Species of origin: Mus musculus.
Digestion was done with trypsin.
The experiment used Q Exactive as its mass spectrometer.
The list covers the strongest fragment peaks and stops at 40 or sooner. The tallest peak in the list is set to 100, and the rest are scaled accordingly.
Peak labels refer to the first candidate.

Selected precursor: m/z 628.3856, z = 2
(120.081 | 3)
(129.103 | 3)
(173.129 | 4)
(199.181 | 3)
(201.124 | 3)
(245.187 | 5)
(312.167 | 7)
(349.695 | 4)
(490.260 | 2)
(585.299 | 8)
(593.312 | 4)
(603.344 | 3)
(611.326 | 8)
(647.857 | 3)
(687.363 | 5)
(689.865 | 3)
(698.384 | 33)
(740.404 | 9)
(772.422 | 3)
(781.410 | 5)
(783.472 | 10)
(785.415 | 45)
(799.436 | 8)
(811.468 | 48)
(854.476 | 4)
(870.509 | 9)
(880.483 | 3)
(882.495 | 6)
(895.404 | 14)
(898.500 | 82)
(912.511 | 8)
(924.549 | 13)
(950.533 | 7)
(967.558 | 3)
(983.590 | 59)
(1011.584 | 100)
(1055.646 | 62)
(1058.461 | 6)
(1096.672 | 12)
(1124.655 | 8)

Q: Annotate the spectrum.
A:
y2+ +IL	245.187
y9+	1055.646
b2+ +VT	201.124
b7+	785.415
b8+ +I	898.500
b9+ +I	1011.584
b8-H2O+	880.483
a2+	173.129
a8+	870.509
a9+	983.590
internal PTRTE	585.299
internal PTRTEI	698.384

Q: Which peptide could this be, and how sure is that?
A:
  VTPTRTEIIIL: very high, 99%